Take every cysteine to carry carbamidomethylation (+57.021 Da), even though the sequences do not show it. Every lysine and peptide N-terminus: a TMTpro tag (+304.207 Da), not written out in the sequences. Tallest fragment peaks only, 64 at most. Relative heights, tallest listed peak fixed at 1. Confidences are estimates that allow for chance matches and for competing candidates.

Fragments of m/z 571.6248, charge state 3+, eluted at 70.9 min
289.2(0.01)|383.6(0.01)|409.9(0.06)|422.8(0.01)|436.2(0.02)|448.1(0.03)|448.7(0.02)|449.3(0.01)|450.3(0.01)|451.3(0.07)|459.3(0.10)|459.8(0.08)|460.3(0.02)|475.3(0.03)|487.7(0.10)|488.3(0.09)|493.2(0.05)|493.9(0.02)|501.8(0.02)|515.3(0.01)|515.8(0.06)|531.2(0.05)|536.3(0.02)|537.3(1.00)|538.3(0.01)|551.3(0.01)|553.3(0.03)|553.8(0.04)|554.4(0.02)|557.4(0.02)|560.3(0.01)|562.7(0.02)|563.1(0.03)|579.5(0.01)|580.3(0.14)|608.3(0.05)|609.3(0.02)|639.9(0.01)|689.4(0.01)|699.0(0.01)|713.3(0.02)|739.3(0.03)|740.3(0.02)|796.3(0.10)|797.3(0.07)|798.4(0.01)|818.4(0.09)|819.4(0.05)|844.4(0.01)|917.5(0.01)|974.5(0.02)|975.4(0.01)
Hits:
  AVVDEVGMDGFNR, good
Modified residues: only the fixed ones; Explained intensity: 26%; Cleavages seen: 6 of 12; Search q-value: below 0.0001; Taxon: Streptomyces formicae; Precursor neutral mass: 1711.853 Da; Residues the ladder does not order: A1-E5, F11-R13
Matched peaks:
ion	m/z
y7	796.3
b6²⁺	459.3
b7²⁺	487.7
b5	818.4
y7+i	797.3
y5	608.3
b5+i	819.4
y4	493.2
y6	739.3
b8²⁺	553.3
y8²⁺	448.1
y3	436.2
y5+i	609.3

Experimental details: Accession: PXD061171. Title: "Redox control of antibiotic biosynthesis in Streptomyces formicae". The sample originates from Streptomyces formicae. Sample details: material: whole-cell biomass; medium: SFM agar; time: 5 days growth. Protease for the digest: trypsin. Spectra from Orbitrap Eclipse, fragmentation method CID. Fragment tolerance: 0.5 m/z.